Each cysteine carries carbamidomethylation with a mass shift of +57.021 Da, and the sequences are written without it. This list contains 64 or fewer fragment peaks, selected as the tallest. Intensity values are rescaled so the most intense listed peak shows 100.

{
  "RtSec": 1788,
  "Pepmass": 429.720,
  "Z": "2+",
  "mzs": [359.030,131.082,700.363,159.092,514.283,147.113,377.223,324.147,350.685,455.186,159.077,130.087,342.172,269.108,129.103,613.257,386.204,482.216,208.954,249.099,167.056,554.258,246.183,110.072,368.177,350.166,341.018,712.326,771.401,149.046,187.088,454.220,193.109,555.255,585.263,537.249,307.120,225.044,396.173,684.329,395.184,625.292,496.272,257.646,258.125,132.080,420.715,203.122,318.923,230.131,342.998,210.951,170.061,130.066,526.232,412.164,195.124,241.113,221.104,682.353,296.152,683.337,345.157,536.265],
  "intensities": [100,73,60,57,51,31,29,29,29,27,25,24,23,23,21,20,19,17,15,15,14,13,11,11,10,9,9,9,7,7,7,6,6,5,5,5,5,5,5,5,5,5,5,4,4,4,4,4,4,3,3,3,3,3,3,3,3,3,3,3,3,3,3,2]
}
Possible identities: {"SAWHMVK": "99%"}
Modifications: none
Calculated mass: 857.4218 Da
Protein match: E3 ubiquitin-protein ligase RNF135 (RNF135, Q8IUD6)
Protein positions: 358-364
Species: Homo sapiens
Order not shown by the fragments: none
Marked peaks: 110.072 = imm(H), 129.103 = y1-H2O+, 130.087 = y1-NH3+, 131.082 = a2+, 147.113 = y1+, 159.077 = b2+, 159.092 = imm(W), 230.131 = int(AW-CO), 241.113 = int(HM-CO), 246.183 = y2+, 257.646 = y4++, 258.125 = int(AW), 269.108 = int(HM), 296.152 = int(WH-CO), 324.147 = int(WH), 342.172 = y5-NH3++, 345.157 = b3+, 350.685 = y5++, 368.177 = int(HMV), 377.223 = y3+, 386.204 = y6++, 395.184 = int(AWH), 420.715 = precursor-H2O++, 454.220 = a4+, 455.186 = int(WHM), 482.216 = b4+, 496.272 = y4-H2O+, 514.283 = y4+, 554.258 = int(WHMV), 585.263 = a5+, 613.257 = b5+, 683.337 = y5-NH3+, 684.329 = a6+, 700.363 = y5+, 712.326 = b6+, 771.401 = y6+

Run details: This one is from Homo sapiens. Spectra were acquired by HCD fragmentation.